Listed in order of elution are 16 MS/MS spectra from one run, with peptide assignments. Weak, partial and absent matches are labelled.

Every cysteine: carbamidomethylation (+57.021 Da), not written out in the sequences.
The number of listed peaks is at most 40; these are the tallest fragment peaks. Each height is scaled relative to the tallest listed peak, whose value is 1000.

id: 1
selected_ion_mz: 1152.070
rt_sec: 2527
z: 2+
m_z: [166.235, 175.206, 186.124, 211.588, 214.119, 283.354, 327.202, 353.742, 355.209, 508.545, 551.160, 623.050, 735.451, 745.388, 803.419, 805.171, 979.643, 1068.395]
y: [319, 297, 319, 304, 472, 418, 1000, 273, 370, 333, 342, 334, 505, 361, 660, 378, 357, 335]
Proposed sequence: NVIIWGNHSSTQYPDVHHAK, 60%
Assignments:
355.209  y(3) +HAK
803.419  y(7)
214.119  b(2) +NV
327.202  b(3) +I
186.124  a(2)

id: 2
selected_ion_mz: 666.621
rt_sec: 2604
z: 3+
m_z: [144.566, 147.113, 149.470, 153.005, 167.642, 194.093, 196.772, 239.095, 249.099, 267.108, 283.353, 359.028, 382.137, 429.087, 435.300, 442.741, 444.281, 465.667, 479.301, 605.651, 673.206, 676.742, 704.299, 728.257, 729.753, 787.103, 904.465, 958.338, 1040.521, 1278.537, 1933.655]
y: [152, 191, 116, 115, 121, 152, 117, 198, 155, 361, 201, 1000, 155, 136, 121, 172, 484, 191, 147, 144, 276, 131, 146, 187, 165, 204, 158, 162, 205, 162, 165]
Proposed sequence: HEDMCPSTHNMDVPSIK, 90%
Assignments:
147.113  y(1) +K
444.281  y(4) +PSI
1040.521  y(9)
267.108  b(2) +HE
382.137  b(3) +D
673.206  b(5) +MC
958.338  b(8) +PST
728.257  b(12)(2+)
249.099  b(2)-H2O

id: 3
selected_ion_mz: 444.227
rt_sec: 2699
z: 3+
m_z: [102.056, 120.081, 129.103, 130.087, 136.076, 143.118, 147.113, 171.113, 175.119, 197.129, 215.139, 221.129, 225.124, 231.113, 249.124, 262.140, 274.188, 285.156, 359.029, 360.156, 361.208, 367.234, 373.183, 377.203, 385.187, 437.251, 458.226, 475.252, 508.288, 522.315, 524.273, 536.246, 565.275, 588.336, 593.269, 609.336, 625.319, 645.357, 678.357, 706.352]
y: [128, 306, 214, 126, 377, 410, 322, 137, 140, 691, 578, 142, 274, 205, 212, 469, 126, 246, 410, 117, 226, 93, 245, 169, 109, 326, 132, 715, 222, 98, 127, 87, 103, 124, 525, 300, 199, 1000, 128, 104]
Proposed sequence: RSEYGLTFTEK, 99%
Assignments:
147.113  y(1) +K
377.203  y(3) +TE
524.273  y(4) +F
625.319  y(5) +T
373.183  b(3) +RSE
536.246  b(4) +Y
593.269  b(5) +G
706.352  b(6) +L
129.103  y(1)-H2O
130.087  y(1)-NH3
565.275  a(5)
678.357  a(6)
102.056  imm. E
120.081  imm. F
136.076  imm. Y

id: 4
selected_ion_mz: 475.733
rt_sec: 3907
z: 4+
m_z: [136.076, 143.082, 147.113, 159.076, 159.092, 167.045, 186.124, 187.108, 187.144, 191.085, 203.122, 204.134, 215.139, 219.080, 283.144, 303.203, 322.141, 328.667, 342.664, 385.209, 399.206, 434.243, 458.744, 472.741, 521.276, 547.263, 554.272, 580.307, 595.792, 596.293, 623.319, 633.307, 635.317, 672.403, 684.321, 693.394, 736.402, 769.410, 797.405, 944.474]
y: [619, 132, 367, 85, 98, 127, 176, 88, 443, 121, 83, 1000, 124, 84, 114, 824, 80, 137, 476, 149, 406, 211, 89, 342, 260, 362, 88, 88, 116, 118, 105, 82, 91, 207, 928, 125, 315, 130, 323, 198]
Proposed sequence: QRFDHIFYTGNSMVGK, 99%
Assignments:
147.113  y(1) +K
204.134  y(2) +G
303.203  y(3) +V
434.243  y(4) +M
521.276  y(5) +S
635.317  y(6) +N
547.263  b(4)
684.321  b(5) +H
342.664  b(5)(2+)
797.405  b(6) +I
399.206  b(6)(2+)
944.474  b(7) +F
472.741  b(7)(2+)
554.272  b(8)(2+) +Y
633.307  b(10)(2+) +TG
186.124  y(2)-H2O
187.108  y(2)-NH3
595.792  b(9)-H2O(2+)
769.410  a(6)
159.076  int(TG)
191.085  int(SM-CO)
219.080  int(SM)
322.141  int(YTG)
136.076  imm. Y
596.293  b(9)-H2O(2+)+i

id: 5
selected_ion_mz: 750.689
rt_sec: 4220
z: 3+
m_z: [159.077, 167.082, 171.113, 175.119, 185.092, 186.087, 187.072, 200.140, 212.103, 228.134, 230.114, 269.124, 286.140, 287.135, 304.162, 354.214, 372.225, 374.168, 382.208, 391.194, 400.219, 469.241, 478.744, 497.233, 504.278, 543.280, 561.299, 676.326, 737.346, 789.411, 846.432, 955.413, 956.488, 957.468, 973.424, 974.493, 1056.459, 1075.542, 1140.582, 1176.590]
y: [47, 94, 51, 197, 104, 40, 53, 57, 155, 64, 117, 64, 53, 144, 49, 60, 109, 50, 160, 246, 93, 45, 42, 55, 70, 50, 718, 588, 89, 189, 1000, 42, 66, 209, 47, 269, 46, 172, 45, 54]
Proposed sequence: GTAGLNGTDGETTTQGLDGLSER, 99%
Assignments:
175.119  y(1) +R
304.162  y(2) +E
391.194  y(3) +S
504.278  y(4) +L
561.299  y(5) +G
676.326  y(6) +D
789.411  y(7) +L
846.432  y(8) +G
974.493  y(9) +Q
1075.542  y(10) +T
1176.590  y(11) +T
159.077  b(2) +GT
230.114  b(3) +A
287.135  b(4) +G
400.219  b(5) +L
973.424  b(11)
374.168  y(3)-NH3
956.488  y(9)-H2O
957.468  y(9)-NH3
478.744  y(9)-H2O(2+)
212.103  b(3)-H2O
269.124  b(4)-H2O
382.208  b(5)-H2O
497.233  b(6)-NH3
955.413  b(11)-H2O
1056.459  b(12)-H2O
372.225  a(5)
171.113  int(GL)
186.087  int(QG)
187.072  int(GE)
200.140  int(LN-CO)
228.134  int(LN)
286.140  int(GLD)

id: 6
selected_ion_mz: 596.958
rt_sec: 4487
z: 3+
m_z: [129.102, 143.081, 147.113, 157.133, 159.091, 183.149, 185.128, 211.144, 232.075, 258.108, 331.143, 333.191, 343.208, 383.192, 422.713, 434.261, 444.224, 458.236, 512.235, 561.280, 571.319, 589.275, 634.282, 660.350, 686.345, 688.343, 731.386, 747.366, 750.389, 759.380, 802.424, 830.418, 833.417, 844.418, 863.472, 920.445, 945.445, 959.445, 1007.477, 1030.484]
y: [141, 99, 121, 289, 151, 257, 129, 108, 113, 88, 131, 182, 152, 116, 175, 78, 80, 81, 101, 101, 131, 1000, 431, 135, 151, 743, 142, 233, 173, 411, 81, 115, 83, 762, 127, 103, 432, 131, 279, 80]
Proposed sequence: RMATEVAADPLGDEWK, 99%
Assignments:
147.113  y(1) +K
333.191  y(2) +W
634.282  y(5) +GDE
747.366  y(6) +L
844.418  y(7) +P
422.713  y(7)(2+)
959.445  y(8) +D
1030.484  y(9) +A
589.275  b(5)
688.343  b(6) +V
759.380  b(7) +A
830.418  b(8) +A
945.445  b(9) +D
129.102  y(1)-H2O
444.224  y(3)-H2O
561.280  a(5)
660.350  a(6)
731.386  a(7)
802.424  a(8)
143.081  int(AA)
183.149  int(PL-CO)
211.144  int(PL)
258.108  int(AAD)
383.192  int(DPLG)
512.235  int(PLGDE)
159.091  imm. W

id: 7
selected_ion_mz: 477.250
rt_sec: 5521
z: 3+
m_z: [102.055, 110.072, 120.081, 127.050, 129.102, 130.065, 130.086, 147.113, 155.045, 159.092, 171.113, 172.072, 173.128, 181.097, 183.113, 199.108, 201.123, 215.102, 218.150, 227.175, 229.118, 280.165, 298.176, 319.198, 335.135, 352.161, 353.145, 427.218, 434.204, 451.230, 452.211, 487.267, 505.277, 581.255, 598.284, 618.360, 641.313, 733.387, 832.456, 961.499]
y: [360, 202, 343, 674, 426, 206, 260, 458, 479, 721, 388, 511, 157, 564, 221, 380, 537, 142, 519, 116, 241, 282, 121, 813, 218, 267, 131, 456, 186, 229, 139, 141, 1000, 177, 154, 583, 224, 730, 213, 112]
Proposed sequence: GNPTVEVDLWTAK, 99%
Assignments:
147.113  y(1) +K
218.150  y(2) +A
319.198  y(3) +T
505.277  y(4) +W
618.360  y(5) +L
733.387  y(6) +D
832.456  y(7) +V
961.499  y(8) +E
172.072  b(2) +GN
598.284  b(6)
129.102  y(1)-H2O
130.086  y(1)-NH3
201.123  y(2)-NH3
487.267  y(4)-H2O
155.045  b(2)-NH3
352.161  b(4)-H2O
353.145  b(4)-NH3
451.230  b(5)-H2O
452.211  b(5)-NH3
581.255  b(6)-NH3
171.113  int(PT-CO)
181.097  int(PT-H2O)
199.108  int(PT)
215.102  int(VD)
229.118  int(VE)
280.165  int(PTV-H2O)
298.176  int(PTV)
427.218  int(PTVE)
641.313  int(PTVEVD)
102.055  imm. E
159.092  imm. W

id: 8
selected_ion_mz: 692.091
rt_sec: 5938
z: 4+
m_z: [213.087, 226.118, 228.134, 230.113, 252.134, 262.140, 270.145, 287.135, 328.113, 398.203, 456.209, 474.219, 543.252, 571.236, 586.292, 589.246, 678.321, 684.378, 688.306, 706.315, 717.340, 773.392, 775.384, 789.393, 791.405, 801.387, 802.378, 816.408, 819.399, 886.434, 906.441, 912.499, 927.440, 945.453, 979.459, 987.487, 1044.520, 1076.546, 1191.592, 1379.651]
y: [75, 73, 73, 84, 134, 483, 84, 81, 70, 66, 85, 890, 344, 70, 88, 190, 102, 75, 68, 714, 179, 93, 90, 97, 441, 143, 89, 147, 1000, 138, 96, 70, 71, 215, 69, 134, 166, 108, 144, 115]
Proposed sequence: QREEYLPATQGLGMFVEVKDPDDK, 99%
Assignments:
262.140  y(2) +DK
474.219  y(4) +PD
589.246  y(5) +D
717.340  y(6) +K
816.408  y(7) +V
945.453  y(8) +E
1044.520  y(9) +V
1191.592  y(10) +F
1379.651  y(12) +GM
775.384  y(14)(2+) +GL
543.252  b(4)
706.315  b(5) +Y
819.399  b(6) +L
987.487  b(8) +PA
456.209  y(4)-H2O
571.236  y(5)-H2O
927.440  y(8)-H2O
688.306  b(5)-H2O
801.387  b(6)-H2O
802.378  b(6)-NH3
678.321  a(5)
791.405  a(6)
213.087  int(DP)
228.134  int(GLG)
230.113  int(TQ)
252.134  int(PAT-H2O)
270.145  int(PAT)
287.135  int(TQG)
328.113  int(DPD)
398.203  int(PATQ)

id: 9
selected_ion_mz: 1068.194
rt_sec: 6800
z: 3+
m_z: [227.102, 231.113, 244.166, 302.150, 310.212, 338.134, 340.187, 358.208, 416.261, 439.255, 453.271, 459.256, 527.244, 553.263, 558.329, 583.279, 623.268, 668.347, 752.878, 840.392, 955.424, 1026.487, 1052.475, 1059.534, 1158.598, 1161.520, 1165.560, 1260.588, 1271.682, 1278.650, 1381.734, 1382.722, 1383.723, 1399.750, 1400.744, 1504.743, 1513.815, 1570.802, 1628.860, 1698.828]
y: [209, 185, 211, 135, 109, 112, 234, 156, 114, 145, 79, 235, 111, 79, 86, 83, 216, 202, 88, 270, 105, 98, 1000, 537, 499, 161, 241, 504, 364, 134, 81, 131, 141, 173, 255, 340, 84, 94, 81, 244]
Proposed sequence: YASICQMHGIVPIVEPEILPDGDHDLQR, 90%
Assignments:
416.261  y(3) +LQR
668.347  y(5) +HD
840.392  y(7) +GD
955.424  y(8) +D
1052.475  y(9) +P
1165.560  y(10) +L
583.279  y(10)(2+)
1278.650  y(11) +I
1504.743  y(13) +PE
752.878  y(13)(2+)
1161.520  b(10)
1260.588  b(11) +V
1698.828  b(15)
227.102  int(EP)
310.212  int(IVP)
340.187  int(PEI)
439.255  int(PIVE)
453.271  int(PEIL)

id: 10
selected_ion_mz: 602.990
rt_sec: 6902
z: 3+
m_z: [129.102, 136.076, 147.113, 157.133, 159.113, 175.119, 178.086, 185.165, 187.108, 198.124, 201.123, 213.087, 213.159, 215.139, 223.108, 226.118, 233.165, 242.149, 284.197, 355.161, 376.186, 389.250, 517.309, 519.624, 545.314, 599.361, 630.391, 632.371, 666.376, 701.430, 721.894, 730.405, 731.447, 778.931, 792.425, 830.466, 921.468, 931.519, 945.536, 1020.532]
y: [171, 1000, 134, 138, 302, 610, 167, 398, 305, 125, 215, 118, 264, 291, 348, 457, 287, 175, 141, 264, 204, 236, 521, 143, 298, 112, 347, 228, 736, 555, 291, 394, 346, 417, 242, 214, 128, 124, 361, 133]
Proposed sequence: YSPQEIAMATVTALRR, 90%
Assignments:
175.119  y(1) +R
545.314  y(10)(2+)
666.376  y(12)(2+) +EI
730.405  y(13)(2+) +Q
778.931  y(14)(2+) +P
519.624  y(14)(3+)
599.361  y(5)-NH3
721.894  y(13)-NH3(2+)
223.108  a(2)
355.161  int(PQE)
136.076  imm. Y

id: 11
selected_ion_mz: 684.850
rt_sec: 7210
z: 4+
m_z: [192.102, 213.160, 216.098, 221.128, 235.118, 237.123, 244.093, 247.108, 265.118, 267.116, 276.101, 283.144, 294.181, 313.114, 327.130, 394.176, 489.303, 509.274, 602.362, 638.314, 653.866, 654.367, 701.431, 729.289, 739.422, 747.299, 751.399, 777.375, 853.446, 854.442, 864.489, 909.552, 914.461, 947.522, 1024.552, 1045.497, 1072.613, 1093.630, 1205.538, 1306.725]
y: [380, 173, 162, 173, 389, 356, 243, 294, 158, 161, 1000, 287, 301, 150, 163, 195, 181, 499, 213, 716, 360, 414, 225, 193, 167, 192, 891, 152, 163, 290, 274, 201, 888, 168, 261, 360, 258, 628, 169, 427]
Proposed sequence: YTFYDGPPFATGLPHYGHILAGTIK, 90%
Assignments:
489.303  y(5)
909.552  y(9)
1072.613  y(10) +Y
1306.725  y(12) +PH
653.866  y(12)(2+)
265.118  b(2) +YT
747.299  b(6)
247.108  b(2)-H2O
394.176  b(3)-H2O
729.289  b(6)-H2O
237.123  a(2)
654.367  y(12)(2+)+i

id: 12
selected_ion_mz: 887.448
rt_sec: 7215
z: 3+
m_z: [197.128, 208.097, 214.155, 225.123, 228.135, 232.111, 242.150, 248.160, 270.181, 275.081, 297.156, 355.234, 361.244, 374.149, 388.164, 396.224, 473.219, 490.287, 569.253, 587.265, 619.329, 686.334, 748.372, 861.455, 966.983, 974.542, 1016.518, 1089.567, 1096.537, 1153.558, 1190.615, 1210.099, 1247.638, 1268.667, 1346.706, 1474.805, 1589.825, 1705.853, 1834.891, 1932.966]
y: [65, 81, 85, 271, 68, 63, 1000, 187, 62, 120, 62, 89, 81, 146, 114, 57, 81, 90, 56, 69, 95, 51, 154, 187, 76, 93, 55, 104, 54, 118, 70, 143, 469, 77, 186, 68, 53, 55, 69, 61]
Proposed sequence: LQINCVVEDDKVGTDILEEEITK, 99%
Assignments:
248.160  y(2) +TK
361.244  y(3) +I
490.287  y(4) +E
619.329  y(5) +E
748.372  y(6) +E
861.455  y(7) +L
974.542  y(8) +I
1089.567  y(9) +D
1190.615  y(10) +T
1247.638  y(11) +G
1346.706  y(12) +V
1474.805  y(13) +K
1589.825  y(14) +D
1932.966  y(17) +VED
966.983  y(17)(2+)
1016.518  y(18)(2+) +V
1096.537  y(19)(2+) +C
1153.558  y(20)(2+) +N
1210.099  y(21)(2+) +I
242.150  b(2) +LQ
355.234  b(3) +I
225.123  b(2)-NH3
214.155  a(2)
228.135  int(IN)
275.081  int(NC)
374.149  int(NCV)
388.164  int(INC)
473.219  int(NCVV)

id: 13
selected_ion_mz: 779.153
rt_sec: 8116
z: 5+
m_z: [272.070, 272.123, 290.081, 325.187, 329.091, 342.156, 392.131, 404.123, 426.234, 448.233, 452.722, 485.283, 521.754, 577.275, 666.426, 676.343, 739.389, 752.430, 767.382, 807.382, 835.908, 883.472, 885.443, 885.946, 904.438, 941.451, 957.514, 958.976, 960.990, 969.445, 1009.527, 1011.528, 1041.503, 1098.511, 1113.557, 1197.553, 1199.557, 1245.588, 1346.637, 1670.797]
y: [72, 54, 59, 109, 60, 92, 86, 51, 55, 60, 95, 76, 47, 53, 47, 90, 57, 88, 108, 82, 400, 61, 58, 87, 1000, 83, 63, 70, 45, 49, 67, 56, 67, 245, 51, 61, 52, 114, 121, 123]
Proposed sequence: MMECGADYLHLDVMDGHFVPNITFGHPMVECLR, 90%
Assignments:
448.233  y(3) +CLR
577.275  y(4) +E
676.343  y(5) +V
807.382  y(6) +M
904.438  y(7) +P
452.722  y(7)(2+)
1041.503  y(8) +H
1098.511  y(9) +G
1245.588  y(10) +F
1346.637  y(11) +T
1670.797  y(14) +PNI
835.908  y(14)(2+)
885.443  y(15)(2+) +V
958.976  y(16)(2+) +F
392.131  b(3) +MME
272.070  int(EC-H2O)
290.081  int(EC)
325.187  int(PNI)
342.156  int(GHF)
404.123  int(CGAD)
426.234  int(PNIT)
885.946  y(15)(2+)+i

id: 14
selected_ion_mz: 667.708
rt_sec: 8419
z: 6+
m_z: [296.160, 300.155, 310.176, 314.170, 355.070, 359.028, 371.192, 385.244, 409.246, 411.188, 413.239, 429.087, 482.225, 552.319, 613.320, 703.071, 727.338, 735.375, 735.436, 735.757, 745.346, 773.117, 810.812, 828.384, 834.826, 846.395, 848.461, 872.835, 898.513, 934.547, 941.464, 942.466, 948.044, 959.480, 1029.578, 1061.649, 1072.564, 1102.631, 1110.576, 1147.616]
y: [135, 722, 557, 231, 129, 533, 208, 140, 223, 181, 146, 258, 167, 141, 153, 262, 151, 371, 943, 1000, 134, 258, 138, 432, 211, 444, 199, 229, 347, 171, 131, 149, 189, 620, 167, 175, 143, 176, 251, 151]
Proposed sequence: KEGNASGTTLLEALDAILPPARPTDKPLRLPLQDVYK, 90%
Assignments:
310.176  y(2) +YK
409.246  y(3) +V
703.071  y(18)(3+)
1102.631  y(19)(2+) +P
773.117  y(20)(3+) +L
810.812  y(21)(3+) +I
872.835  y(23)(3+) +DA
745.346  b(8)
846.395  b(9) +T
959.480  b(10) +L
1072.564  b(11) +L
727.338  b(8)-H2O
828.384  b(9)-H2O
941.464  b(10)-H2O
296.160  int(LEA-H2O)
300.155  int(ALD)
314.170  int(LEA)
371.192  int(ALDA)
413.239  int(LDAI)
942.466  b(10)-H2O+i

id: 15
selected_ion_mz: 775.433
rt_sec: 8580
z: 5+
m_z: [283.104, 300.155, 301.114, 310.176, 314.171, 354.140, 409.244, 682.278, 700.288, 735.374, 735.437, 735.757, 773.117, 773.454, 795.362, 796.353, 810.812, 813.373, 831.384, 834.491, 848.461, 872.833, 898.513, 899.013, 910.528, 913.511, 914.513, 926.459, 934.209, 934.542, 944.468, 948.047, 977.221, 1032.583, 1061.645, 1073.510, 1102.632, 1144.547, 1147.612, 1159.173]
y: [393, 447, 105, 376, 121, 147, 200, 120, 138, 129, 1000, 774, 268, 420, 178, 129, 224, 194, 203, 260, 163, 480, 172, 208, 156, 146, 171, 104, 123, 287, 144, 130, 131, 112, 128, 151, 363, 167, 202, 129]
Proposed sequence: EGNASGTTLLEALDAILPPARPTDKPLRLPLQDVYK, 90%
Assignments:
310.176  y(2) +YK
409.244  y(3) +V
1102.632  y(19)(2+)
1159.173  y(20)(2+) +L
773.117  y(20)(3+)
810.812  y(21)(3+) +I
834.491  y(22)(3+) +A
872.833  y(23)(3+) +D
910.528  y(24)(3+) +L
934.209  y(25)(3+) +A
977.221  y(26)(3+) +E
301.114  b(3) +EGN
831.384  b(9)
944.468  b(10) +L
1073.510  b(11) +E
1144.547  b(12) +A
283.104  b(3)-H2O
354.140  b(4)-H2O
700.288  b(8)-H2O
813.373  b(9)-H2O
926.459  b(10)-H2O
300.155  int(ALD)
314.171  int(LEA)
773.454  y(20)(3+)+i
934.542  y(25)(3+)+i

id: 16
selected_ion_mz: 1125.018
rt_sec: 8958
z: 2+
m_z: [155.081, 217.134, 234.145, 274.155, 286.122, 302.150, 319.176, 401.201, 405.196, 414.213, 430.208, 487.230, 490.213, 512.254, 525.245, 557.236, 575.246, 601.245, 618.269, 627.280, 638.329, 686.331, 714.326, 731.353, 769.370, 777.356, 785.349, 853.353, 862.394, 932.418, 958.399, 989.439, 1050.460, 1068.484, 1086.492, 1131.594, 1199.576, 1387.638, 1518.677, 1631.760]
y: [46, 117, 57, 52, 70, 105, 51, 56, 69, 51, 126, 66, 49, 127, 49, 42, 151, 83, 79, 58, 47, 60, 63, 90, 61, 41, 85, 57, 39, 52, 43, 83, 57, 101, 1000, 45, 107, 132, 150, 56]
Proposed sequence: MGPFGQIMGMIPGFGTDFMSK, 99%
Assignments:
234.145  y(2) +SK
512.254  y(4) +FM
627.280  y(5) +D
785.349  y(7) +GT
932.418  y(8) +F
989.439  y(9) +G
1086.492  y(10) +P
1199.576  y(11) +I
1387.638  y(13) +GM
1518.677  y(14) +M
1631.760  y(15) +I
286.122  b(3) +MGP
490.213  b(5) +FG
618.269  b(6) +Q
731.353  b(7) +I
862.394  b(8) +M
1050.460  b(10) +GM
1068.484  y(10)-H2O
601.245  b(6)-NH3
714.326  b(7)-NH3
155.081  int(GP)
302.150  int(GPF)
430.208  int(PFGQ)
575.246  int(PGFGTD)

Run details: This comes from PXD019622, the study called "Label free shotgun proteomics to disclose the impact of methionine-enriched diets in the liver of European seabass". Species sampled: Dicentrarchus labrax. Proteins were subjected to digestion with trypsin. Note that the instrument was Q Exactive.